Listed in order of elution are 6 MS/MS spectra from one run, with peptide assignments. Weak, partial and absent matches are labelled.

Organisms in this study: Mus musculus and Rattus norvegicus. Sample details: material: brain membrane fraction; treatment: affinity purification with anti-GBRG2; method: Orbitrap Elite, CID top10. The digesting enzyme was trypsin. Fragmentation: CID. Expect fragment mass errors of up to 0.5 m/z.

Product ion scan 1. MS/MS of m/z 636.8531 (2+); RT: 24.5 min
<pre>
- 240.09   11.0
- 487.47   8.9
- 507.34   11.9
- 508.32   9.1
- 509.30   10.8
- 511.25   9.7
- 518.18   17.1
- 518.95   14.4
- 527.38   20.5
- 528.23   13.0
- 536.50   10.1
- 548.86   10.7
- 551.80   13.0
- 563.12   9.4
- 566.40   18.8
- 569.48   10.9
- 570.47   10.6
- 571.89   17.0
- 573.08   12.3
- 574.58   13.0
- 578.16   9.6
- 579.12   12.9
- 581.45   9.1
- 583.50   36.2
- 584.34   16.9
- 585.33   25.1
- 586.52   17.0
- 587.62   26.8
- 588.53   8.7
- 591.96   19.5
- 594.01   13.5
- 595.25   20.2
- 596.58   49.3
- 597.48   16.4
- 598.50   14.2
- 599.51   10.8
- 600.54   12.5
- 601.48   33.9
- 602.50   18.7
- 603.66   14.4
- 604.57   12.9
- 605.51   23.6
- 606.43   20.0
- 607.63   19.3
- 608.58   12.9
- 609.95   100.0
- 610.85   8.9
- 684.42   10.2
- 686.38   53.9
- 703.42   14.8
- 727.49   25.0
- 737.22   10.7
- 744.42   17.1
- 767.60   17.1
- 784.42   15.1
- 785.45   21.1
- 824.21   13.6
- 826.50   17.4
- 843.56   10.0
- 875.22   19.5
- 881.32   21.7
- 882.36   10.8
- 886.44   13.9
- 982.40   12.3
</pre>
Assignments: no ion series assigned
Suggested sequence: no reliable match

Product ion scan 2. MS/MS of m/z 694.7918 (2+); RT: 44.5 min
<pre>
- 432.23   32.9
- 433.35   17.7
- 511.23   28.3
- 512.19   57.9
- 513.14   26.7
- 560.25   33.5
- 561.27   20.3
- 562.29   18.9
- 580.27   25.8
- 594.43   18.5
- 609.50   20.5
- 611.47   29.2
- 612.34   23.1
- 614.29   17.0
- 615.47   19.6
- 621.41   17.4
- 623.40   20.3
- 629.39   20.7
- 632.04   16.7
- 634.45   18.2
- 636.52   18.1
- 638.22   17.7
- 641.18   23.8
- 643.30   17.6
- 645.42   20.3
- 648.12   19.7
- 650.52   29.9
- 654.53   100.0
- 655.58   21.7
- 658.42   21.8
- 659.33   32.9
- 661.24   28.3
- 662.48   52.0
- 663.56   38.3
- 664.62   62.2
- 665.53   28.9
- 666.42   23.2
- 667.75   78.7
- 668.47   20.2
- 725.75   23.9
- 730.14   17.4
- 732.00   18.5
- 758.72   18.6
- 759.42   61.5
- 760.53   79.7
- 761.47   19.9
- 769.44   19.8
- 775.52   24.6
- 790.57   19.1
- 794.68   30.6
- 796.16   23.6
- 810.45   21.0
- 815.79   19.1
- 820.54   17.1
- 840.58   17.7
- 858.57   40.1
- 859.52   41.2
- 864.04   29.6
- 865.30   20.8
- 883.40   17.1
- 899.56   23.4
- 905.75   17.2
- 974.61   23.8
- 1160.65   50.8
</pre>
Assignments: no ion series assigned
Suggested sequence: no reliable match

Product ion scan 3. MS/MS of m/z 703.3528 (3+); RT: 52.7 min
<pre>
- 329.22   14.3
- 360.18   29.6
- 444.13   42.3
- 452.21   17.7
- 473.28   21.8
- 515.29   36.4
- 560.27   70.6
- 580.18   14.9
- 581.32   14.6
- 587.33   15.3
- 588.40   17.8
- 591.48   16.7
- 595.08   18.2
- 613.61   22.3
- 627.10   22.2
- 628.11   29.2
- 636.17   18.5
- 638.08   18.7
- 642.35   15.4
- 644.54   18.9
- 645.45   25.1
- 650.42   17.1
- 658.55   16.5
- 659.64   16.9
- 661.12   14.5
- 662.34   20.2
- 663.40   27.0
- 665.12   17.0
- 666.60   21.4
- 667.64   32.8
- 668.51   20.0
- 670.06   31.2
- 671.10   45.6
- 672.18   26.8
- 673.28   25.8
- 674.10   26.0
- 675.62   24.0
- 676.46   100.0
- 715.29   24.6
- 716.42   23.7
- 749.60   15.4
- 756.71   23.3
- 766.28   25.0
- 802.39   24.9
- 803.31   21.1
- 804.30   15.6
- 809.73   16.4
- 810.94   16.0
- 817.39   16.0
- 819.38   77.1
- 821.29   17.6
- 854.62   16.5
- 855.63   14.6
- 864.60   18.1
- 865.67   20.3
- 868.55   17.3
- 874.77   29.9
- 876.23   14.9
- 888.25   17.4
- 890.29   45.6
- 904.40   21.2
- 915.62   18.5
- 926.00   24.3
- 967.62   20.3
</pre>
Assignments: {"y3+ +GQR": 360.18, "y4+ +L": 473.28, "y5+ +S": 560.27, "y7+ +QM": 819.38, "y8+ +A": 890.29, "y17++": 926.00, "b7+": 802.39, "b18++": 967.62, "b4-H2O+": 452.21}
Suggested sequence: QEVIKGFEEGTAQMSLGQR [90%]
Mods: none
Elemental formula: C89H146N26O31S
Error: -0.1 ppm
Bonds covered: 8 of 18
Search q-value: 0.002
Order taken from the database: Q1-E2, V3-F7, E8-T11, Q13-M14, G17-Q18

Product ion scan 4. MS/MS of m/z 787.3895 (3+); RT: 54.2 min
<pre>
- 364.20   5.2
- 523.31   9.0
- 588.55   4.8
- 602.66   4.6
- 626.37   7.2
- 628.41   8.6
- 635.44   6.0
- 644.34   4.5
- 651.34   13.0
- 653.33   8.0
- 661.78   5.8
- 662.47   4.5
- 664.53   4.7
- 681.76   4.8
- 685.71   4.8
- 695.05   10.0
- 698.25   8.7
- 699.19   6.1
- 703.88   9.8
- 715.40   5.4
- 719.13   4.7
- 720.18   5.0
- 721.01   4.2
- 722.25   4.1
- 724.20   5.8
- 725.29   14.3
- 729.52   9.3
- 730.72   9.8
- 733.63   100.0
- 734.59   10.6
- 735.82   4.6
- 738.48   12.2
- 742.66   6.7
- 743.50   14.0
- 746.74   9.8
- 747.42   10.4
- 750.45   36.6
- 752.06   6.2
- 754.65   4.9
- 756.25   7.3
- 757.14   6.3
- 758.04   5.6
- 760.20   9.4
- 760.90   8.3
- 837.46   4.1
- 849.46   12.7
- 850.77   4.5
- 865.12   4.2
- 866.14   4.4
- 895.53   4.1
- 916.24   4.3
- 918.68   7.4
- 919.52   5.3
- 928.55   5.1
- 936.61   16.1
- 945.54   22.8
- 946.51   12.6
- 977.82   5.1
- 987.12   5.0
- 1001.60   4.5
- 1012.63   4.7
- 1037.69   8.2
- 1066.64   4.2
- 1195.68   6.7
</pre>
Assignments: no ion series assigned
Suggested sequence: no confident match

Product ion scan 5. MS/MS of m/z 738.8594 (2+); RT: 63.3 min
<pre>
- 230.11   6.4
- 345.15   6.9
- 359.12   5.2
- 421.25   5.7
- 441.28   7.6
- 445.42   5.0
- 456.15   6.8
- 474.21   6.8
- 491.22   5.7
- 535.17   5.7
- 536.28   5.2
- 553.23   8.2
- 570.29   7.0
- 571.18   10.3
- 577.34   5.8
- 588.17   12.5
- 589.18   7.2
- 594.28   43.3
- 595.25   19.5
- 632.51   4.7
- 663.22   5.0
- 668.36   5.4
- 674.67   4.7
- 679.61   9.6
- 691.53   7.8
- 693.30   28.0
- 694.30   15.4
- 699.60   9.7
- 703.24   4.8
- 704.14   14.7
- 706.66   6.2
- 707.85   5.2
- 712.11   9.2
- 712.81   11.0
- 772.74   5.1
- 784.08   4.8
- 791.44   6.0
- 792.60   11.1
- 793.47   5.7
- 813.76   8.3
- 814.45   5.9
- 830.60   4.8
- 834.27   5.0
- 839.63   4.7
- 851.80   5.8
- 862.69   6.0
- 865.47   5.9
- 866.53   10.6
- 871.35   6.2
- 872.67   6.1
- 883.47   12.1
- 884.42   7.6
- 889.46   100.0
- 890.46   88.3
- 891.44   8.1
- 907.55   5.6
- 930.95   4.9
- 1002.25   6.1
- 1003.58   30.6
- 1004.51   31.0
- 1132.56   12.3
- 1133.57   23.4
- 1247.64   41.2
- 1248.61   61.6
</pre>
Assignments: no ion series assigned
Suggested sequence: no peptide assigned

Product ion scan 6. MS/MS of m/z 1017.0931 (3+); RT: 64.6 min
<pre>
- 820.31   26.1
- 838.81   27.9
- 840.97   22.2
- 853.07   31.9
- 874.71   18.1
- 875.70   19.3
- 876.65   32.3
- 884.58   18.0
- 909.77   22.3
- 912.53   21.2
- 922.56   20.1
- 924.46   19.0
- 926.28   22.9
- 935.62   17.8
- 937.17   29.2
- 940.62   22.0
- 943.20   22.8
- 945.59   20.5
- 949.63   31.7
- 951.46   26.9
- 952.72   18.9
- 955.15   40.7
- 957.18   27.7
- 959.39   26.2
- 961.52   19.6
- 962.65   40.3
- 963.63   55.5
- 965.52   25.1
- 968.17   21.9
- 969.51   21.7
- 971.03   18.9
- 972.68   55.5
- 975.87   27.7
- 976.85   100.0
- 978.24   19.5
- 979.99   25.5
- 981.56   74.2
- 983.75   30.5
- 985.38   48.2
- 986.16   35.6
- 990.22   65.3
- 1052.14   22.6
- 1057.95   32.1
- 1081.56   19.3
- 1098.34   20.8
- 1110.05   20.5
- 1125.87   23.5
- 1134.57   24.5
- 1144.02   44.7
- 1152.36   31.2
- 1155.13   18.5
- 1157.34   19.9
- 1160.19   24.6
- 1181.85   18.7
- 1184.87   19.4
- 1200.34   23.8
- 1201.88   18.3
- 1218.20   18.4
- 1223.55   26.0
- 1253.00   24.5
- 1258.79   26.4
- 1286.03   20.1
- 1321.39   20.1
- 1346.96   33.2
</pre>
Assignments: no ion series assigned
Suggested sequence: none found